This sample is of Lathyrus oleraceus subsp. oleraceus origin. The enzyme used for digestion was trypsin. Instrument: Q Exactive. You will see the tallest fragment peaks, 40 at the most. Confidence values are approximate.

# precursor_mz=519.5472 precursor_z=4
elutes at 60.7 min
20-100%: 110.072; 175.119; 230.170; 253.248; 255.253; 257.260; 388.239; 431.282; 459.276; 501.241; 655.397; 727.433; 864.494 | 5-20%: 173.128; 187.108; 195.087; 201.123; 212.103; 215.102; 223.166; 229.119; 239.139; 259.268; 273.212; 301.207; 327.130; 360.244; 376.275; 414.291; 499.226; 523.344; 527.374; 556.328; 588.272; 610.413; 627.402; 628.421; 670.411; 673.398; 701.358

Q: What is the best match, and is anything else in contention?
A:
* (+229.16)-GTAPVIDVTQHGFFK(+229.16), 0.99

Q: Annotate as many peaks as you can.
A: 459.276 [b3]; 727.433 [y4]; 655.397 [b5]; 230.170 [intact tag]; 864.494 [y5]; 388.239 [b2]; 110.072 [immonium H]; 431.282 [a3]; 523.344 [y2]; 376.275 [y1]; 627.402 [a5]; 670.411 [y3]; 187.108 [internal-DV-28]; 360.244 [a2]; 195.087 [internal-HG]; 173.128 [internal-VT-28]; 556.328 [b4]; 201.123 [internal-VT]; 229.119 [internal-ID]; 215.102 [internal-DV]